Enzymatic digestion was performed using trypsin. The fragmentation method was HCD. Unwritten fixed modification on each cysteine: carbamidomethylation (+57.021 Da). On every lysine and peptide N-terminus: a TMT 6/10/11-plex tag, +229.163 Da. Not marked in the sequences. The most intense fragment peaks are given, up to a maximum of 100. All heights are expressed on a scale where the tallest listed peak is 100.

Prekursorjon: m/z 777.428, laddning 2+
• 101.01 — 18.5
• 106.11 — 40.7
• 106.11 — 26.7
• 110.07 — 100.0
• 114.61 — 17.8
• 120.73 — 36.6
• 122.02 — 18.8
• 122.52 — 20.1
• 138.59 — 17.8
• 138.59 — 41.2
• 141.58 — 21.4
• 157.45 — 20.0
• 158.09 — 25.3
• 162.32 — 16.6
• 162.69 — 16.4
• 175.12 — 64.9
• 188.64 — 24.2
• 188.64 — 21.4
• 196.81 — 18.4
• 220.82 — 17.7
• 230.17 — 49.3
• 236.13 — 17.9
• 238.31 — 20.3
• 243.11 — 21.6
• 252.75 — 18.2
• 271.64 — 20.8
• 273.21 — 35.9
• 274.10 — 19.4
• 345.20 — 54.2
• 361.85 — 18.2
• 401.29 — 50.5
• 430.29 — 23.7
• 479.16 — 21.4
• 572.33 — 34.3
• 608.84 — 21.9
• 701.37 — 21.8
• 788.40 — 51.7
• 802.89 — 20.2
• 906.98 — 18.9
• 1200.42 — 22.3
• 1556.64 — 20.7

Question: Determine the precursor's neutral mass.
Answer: 1552.841 Da, calculated as (m/z − 1.00728) × 2.

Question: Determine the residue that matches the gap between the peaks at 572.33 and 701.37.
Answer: The match is glutamate (E): gap 129.04, residue mass 129.04.

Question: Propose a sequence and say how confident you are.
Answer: DLNESHLDLLR
Probability correct: 99%

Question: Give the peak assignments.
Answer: 110.07 -> Imm-H, 175.12 -> y1, 345.20 -> b1, 788.40 -> b5, 401.29 -> y3, 230.17 -> whole tag, 572.33 -> b3, 158.09 -> y1-NH3, 430.29 -> a2, 701.37 -> b4

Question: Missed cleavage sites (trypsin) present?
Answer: Zero.